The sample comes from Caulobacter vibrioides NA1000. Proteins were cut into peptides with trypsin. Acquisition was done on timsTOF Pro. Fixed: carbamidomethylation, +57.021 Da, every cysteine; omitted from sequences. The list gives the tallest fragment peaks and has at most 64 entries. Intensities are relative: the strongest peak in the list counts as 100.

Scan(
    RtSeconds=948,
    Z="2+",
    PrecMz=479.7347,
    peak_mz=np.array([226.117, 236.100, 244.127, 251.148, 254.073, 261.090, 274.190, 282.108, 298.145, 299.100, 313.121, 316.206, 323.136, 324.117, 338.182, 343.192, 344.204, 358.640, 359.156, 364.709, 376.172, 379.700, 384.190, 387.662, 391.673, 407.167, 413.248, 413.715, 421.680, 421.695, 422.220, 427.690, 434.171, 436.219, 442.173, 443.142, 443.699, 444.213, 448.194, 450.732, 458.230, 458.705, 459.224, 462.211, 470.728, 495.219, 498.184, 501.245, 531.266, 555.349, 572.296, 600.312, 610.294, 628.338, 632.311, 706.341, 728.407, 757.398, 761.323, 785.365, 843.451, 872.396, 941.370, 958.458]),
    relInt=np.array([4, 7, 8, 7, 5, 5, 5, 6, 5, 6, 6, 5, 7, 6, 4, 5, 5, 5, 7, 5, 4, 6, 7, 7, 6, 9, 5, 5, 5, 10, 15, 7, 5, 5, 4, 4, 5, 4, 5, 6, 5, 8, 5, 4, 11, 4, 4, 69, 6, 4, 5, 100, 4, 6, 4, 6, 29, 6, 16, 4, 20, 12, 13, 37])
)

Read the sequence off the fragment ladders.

The neutral mass of the precursor (m/z 479.7347, 2+) is 957.455 Da.

We read the y series from the C-terminus, starting from water plus a proton (19.018):
y2 338.182: +319.164 = perhaps R + Y (order unknown)
y3 501.245: +163.063 = Y
y4 600.312: +99.067 = V
y5 728.407: +128.095 = K
From the end of the y ladder to the whole peptide (MH+): 230.06 = tentatively D + D

Reading, N- to C-terminus: <230.06>KVY<319.164> (unresolved stretches are given as masses).

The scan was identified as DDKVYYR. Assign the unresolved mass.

230.06 Da is DD, whose residues add up to 230.054.
319.164 Da is YR, whose residues add up to 319.164.
The peptide's calculated mass is 957.456 Da.

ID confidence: 0.98
Matched peaks:
244.127 → internal-DK
338.182 → y(2)
359.156 → b(3)
364.709 → y(5) 2+
422.220 → y(6) 2+
470.728 → p-H2O 2+
501.245 → y(3)
600.312 → y(4)
728.407 → y(5)
958.458 → p